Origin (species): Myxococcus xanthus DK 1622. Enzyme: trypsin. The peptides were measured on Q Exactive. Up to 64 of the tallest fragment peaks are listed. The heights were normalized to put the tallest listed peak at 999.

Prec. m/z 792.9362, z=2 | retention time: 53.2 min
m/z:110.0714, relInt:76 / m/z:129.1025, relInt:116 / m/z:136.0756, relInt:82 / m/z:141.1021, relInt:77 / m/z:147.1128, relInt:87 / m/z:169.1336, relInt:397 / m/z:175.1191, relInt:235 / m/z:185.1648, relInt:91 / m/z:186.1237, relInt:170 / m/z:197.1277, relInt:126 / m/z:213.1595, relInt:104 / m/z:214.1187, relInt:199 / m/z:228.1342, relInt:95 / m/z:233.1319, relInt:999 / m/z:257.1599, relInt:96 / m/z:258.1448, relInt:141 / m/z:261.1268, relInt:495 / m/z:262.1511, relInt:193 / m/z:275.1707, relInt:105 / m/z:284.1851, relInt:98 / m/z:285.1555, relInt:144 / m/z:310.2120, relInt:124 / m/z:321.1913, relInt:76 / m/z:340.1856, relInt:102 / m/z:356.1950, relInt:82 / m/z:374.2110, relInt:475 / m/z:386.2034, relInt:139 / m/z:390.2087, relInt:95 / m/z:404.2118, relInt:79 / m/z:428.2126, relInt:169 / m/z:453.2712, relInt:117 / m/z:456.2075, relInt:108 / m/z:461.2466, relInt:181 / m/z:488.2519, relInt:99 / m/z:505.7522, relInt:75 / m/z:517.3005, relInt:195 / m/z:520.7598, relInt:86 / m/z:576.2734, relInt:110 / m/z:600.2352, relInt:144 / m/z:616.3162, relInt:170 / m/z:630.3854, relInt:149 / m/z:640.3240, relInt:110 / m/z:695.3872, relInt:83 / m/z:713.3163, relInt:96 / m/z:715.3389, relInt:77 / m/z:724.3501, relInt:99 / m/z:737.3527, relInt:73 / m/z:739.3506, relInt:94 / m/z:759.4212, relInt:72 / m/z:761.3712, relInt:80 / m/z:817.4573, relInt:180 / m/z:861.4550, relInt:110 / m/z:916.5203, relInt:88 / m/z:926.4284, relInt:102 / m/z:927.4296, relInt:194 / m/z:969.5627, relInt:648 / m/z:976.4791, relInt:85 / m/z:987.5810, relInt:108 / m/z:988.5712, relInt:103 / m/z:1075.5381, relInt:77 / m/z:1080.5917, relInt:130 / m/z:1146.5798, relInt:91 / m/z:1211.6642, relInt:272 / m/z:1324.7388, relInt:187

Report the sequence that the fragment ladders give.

For the precursor at m/z 792.9362 in charge state 2+, the neutral mass is 1583.858 Da.

The y series is read from the C-terminus and starts from water plus a proton (19.018):
y1 147.1128: +128.0950 = K
y2 275.1707: +128.0579 = Q
y3 404.2118: +129.0411 = E
y4 517.3005: +113.0887 = L/I
y5 630.3854: +113.0849 = L/I
y6 759.4212: +129.0358 = E
y8 969.5627: +210.1415 = possibly L/I + P (order not shown)
y10 1211.6642: +242.1015 = possibly N + Q (order not shown)
y11 1324.7388: +113.0746 = L/I
How far from the last y ion to MH+? 260.13 = possibly L/I + M(+15.99), or P + Y (order not shown)

Start at 1.007 (a proton) and follow the b series from the N-terminus:
b2 261.1268: +260.1195 = possibly L/I + M(+15.99), or P + Y (order not shown)
b3 374.2110: +113.0842 = L/I
b4 488.2519: +114.0409 = N
b5 616.3162: +128.0643 = Q

These singly charged ions give only part of the sequence: (260.1195 Da)LNQ(210.1415 Da)ELLEQK. Leu and Ile weigh the same, so both are written L.

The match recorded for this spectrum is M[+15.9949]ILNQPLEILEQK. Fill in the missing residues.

260.1195 Da is M[+15.9949]I, whose residues add up to 260.119.
210.1415 Da is PL, whose residues add up to 210.137.
Calculated mass 1583.859 Da; observed 1583.858 Da.

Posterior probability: 99%
Interpreted peaks: 147.1128 = y1, 275.1707 = y2, 404.2118 = y3, 517.3005 = y4, 630.3854 = y5, 759.4212 = y6, 969.5627 = y8, 1211.6642 = y10, 1324.7388 = y11, 261.1268 = b2, 374.2110 = b3, 488.2519 = b4, 616.3162 = b5, 129.1025 = y1-H2O, 257.1599 = y2-H2O, 258.1448 = y2-NH3, 386.2034 = y3-H2O, 1080.5917 = y9-NH3, 197.1277 = b2-CH4SO, 310.2120 = b3-CH4SO, 356.1950 = b3-H2O, 233.1319 = a2, 228.1342 = internal LN, 340.1856 = internal PLE, 453.2712 = internal PLEI